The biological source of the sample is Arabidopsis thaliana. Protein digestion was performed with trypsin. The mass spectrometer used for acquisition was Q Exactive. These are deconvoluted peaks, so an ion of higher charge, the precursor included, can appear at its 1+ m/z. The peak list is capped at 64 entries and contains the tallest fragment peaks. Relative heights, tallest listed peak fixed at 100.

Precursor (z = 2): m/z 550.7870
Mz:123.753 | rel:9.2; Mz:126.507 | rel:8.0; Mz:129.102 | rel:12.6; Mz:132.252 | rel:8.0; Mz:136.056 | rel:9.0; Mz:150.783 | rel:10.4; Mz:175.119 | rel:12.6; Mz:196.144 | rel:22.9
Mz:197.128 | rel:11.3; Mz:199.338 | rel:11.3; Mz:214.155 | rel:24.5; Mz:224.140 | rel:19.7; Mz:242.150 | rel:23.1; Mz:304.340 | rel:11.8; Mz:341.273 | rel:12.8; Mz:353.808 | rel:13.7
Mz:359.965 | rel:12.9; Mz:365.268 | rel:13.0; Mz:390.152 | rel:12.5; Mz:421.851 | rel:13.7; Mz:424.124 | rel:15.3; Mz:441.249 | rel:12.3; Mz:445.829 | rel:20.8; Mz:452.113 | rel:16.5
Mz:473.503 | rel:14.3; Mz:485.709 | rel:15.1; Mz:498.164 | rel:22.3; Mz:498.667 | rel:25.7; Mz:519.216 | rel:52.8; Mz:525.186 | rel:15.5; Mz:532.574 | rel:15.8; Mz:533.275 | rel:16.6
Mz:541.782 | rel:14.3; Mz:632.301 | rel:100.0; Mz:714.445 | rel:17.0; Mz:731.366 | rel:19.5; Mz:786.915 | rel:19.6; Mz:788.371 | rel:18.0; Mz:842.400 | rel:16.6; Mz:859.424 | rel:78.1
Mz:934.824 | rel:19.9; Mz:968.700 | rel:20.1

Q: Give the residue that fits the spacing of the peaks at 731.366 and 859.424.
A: The separation is 128.058, consistent with glutamine (Q) at residue mass 128.059.

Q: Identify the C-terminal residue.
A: R (arginine).

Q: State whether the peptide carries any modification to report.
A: No modifications to list.

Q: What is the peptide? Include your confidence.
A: QIQVIDNDR (confidence 99%)

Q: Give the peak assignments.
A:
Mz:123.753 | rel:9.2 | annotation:none; Mz:126.507 | rel:8.0 | annotation:none; Mz:129.102 | rel:12.6 | annotation:none; Mz:132.252 | rel:8.0 | annotation:none; Mz:136.056 | rel:9.0 | annotation:none; Mz:150.783 | rel:10.4 | annotation:none; Mz:175.119 | rel:12.6 | annotation:y1; Mz:196.144 | rel:22.9 | annotation:none
Mz:197.128 | rel:11.3 | annotation:none; Mz:199.338 | rel:11.3 | annotation:none; Mz:214.155 | rel:24.5 | annotation:a2; Mz:224.140 | rel:19.7 | annotation:b2-H2O; Mz:242.150 | rel:23.1 | annotation:b2; Mz:304.340 | rel:11.8 | annotation:none; Mz:341.273 | rel:12.8 | annotation:none; Mz:353.808 | rel:13.7 | annotation:none
Mz:359.965 | rel:12.9 | annotation:none; Mz:365.268 | rel:13.0 | annotation:none; Mz:390.152 | rel:12.5 | annotation:none; Mz:421.851 | rel:13.7 | annotation:none; Mz:424.124 | rel:15.3 | annotation:none; Mz:441.249 | rel:12.3 | annotation:none; Mz:445.829 | rel:20.8 | annotation:none; Mz:452.113 | rel:16.5 | annotation:none
Mz:473.503 | rel:14.3 | annotation:none; Mz:485.709 | rel:15.1 | annotation:none; Mz:498.164 | rel:22.3 | annotation:none; Mz:498.667 | rel:25.7 | annotation:none; Mz:519.216 | rel:52.8 | annotation:y4; Mz:525.186 | rel:15.5 | annotation:none; Mz:532.574 | rel:15.8 | annotation:none; Mz:533.275 | rel:16.6 | annotation:none
Mz:541.782 | rel:14.3 | annotation:prec-H2O 2+; Mz:632.301 | rel:100.0 | annotation:y5; Mz:714.445 | rel:17.0 | annotation:none; Mz:731.366 | rel:19.5 | annotation:y6; Mz:786.915 | rel:19.6 | annotation:none; Mz:788.371 | rel:18.0 | annotation:none; Mz:842.400 | rel:16.6 | annotation:y7-NH3; Mz:859.424 | rel:78.1 | annotation:y7
Mz:934.824 | rel:19.9 | annotation:none; Mz:968.700 | rel:20.1 | annotation:none

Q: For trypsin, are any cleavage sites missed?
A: Count: 0.

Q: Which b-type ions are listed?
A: b2.

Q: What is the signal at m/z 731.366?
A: The peak at m/z 731.366 belongs to y6, i.e. the last 6 residues (VIDNDR), charge 1+.

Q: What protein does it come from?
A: At1g75700 (At1g75510, Q9LQZ4), residues 144 to 152.